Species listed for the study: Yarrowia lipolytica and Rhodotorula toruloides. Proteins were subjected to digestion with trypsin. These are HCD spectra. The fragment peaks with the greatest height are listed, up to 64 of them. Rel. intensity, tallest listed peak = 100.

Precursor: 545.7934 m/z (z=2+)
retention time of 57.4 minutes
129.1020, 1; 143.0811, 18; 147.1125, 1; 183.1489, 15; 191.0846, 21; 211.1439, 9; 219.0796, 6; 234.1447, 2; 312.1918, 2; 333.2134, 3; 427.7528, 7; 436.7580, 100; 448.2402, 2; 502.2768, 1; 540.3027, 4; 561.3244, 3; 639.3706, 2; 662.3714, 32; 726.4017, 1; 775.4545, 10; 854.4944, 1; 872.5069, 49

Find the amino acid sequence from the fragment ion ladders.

The precursor appears at m/z 545.7934 with charge 2+; its neutral mass is 1089.572 Da.

Series: y; read from: C-terminus; start: water plus a proton (19.018):
y1 147.1125: +128.0947 = K
y2 234.1447: +87.0322 = S
y3 333.2134: +99.0687 = V
y4 448.2402: +115.0268 = D
y5 561.3244: +113.0842 = L/I
y6 662.3714: +101.0470 = T
y7 775.4545: +113.0831 = L/I
y8 872.5069: +97.0524 = P
Last y -> MH+ (whole peptide): 218.07 = a gap, perhaps A + M(+15.99), or M + S

These singly charged ions give only part of the sequence: [218.07 Da]PLTLDVSK. L stands for leucine or isoleucine, which have the same mass.

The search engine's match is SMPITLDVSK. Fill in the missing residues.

SM accounts for the 218.07 gap (calc. 218.073).
Total: 1089.574 Da calculated, 1089.572 Da from the precursor.

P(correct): 99%
Peak annotations: 436.7580 -> y8++, 872.5069 -> y8, 662.3714 -> y6, 191.0846 -> a2, 183.1489 -> int PI-CO, 775.4545 -> y7, 211.1439 -> int PI, 427.7528 -> y8-H2O++, 219.0796 -> b2, 540.3027 -> int PITLD, 561.3244 -> y5, 333.2134 -> y3, 639.3706 -> int PITLDV, 448.2402 -> y4, 234.1447 -> y2, 312.1918 -> int PIT, 147.1125 -> y1, 129.1020 -> y1-H2O, 502.2768 -> y9++, 854.4944 -> y8-H2O